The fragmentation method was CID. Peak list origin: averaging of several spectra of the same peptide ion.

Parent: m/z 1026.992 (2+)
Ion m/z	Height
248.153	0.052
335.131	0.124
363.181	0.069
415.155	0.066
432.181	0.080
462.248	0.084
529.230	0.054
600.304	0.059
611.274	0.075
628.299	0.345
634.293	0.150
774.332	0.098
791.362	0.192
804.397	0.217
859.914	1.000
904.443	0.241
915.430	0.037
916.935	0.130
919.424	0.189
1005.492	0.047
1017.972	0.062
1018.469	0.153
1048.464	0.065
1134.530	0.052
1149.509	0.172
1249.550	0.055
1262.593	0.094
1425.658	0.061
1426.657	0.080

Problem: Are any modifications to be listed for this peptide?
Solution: Yes, this peptide has deamidation on N11.

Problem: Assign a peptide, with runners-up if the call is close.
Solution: YGNPPVYITEN[Deamidated]GIGDVDTK
Estimated probability: 99%

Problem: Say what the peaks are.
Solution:
859.91 → y16++
628.30 → b6+
904.44 → b8+
804.40 → y8+
791.36 → b7+
919.42 → y9+
1149.51 → y11+
1018.47 → precursor-NH3++
634.29 → y6+
916.94 → y17++
335.13 → b3+
774.33 → b7-NH3+
1262.59 → y12+
462.25 → y4+
432.18 → b4+
1426.66 → y13+ isotope
611.27 → b6-NH3+
363.18 → y3+
415.16 → b4-NH3+
1048.46 → y10+
1017.97 → precursor-H2O++
1425.66 → y13+
600.30 → a6+
1249.55 → b11+
529.23 → b5+
1134.53 → b10+
248.15 → y2+
1005.49 → b9+